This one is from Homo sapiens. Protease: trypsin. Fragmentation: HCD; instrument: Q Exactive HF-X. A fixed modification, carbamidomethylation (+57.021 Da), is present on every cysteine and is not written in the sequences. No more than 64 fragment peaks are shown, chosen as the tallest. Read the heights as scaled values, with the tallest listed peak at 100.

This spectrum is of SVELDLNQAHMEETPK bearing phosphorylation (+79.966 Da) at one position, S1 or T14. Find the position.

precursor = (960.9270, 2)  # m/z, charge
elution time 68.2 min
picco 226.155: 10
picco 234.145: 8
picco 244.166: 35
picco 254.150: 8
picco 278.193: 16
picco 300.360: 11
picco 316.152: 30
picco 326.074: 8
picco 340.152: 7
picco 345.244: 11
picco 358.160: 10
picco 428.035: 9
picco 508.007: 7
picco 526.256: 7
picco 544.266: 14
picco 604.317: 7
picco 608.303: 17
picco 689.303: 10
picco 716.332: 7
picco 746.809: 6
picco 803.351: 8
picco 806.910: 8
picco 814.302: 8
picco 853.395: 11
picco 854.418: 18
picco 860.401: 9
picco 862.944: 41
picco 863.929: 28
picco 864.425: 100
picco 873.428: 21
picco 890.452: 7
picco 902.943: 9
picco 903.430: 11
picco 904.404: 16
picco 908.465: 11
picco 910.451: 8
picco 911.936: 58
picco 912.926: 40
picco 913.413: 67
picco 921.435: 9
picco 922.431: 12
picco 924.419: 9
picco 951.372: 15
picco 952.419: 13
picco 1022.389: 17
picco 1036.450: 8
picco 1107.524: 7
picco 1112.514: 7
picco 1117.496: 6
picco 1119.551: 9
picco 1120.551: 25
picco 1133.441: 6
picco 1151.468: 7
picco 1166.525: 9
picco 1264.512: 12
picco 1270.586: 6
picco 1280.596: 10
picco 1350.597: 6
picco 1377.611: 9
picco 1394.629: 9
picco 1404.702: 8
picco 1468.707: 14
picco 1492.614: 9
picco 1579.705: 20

The peptide is SVELDLNQAHMEET(+79.97)PK, with the modification on T14. Evidence: b3 at 316.152, y7 at 951.372 and y8 at 1022.389. Fits T14. Does not fit S1.

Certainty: very strong
Peaks accounted for: 226.155 y2-H2O | 244.166 y2 | 316.152 b3 | 340.152 int. ELD-H2O | 358.160 int. ELD | 526.256 b5-H2O | 544.266 b5 | 689.303 y11 2+ | 716.332 y6-H3PO4 | 746.809 y12 2+ | 803.351 y13 2+ | 814.302 y6 | 853.395 y7-H3PO4 | 911.936 prec-H3PO4 2+ | 924.419 y8-H3PO4 | 951.372 y7 | 952.419 prec-NH3 2+ | 1022.389 y8 | 1107.524 b10 | 1133.441 y9-NH3 | 1166.525 y10-H3PO4 | 1264.512 y10 | 1350.597 b12-NH3 | 1377.611 y11 | 1394.629 y12-H3PO4 | 1492.614 y12 | 1579.705 b14-H3PO4